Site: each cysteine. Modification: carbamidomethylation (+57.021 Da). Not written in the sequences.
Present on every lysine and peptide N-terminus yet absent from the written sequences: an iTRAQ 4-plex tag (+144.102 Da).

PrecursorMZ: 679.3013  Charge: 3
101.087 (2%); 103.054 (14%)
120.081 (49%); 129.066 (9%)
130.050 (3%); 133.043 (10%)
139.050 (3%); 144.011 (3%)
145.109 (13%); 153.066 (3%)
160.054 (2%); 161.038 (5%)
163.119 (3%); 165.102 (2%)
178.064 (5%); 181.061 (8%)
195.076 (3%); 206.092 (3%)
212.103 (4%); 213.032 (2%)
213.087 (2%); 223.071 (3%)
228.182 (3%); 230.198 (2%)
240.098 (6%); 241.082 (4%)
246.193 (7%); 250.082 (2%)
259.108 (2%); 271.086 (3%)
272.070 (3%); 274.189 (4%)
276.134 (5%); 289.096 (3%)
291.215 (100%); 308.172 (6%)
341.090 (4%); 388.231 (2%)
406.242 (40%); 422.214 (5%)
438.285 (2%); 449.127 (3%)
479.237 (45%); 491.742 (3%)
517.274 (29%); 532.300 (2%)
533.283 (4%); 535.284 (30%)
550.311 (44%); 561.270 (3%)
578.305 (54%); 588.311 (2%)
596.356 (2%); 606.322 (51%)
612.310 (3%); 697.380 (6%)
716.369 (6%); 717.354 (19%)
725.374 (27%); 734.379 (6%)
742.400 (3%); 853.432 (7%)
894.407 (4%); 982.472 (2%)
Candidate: YNGVFQECCQAEDK - very strong, 99%
Formula: C80[13C]6H130N22[15N]2O29S2
Calculated monoisotopic mass: 2034.9019 Da
Mass error: -9.7 ppm
Bond coverage: 13 of 13
From protein: Albumin (ALB, P02769)
Protein positions: 184-197
Peaks accounted for: imm F = 120.08, imm C(cam) = 133.04, whole tag = 145.11, y1-NH3 = 274.19, int. FQ = 276.13, int. CQ = 289.10, y1 = 291.22, b1 = 308.17, y2-H2O = 388.23, y2 = 406.24, b2 = 422.21, int. CCQ = 449.13, b3 = 479.24, y3-H2O = 517.27, y3 = 535.28, a4 = 550.31, b4 = 578.31, y4-H2O = 588.31, y4 = 606.32, a5 = 697.38, y5-H2O = 716.37, y5-NH3 = 717.35, b5 = 725.37, y5 = 734.38, b6 = 853.43, y6 = 894.41, b7 = 982.47

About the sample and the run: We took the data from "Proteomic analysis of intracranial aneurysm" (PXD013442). The biological material was derived from Homo sapiens. The study examines the proteomic basis of intracranial aneurysm formation, rupture and subsequent cerebral vasospasm. Pooled brain vessel tissue and serum from three patient subgroups with intracranial aneurysm and a control group without cerebrovascular disorder were compared by iTRAQ labelling, with each run holding all four groups. Experimental condition: material: brain vessel tissue; groups in itraq mix: control and three intracranial aneurysm subgroups (pooled). Protein digestion was performed with trypsin. Instrument used: LTQ Orbitrap. Fragmentation used: HCD.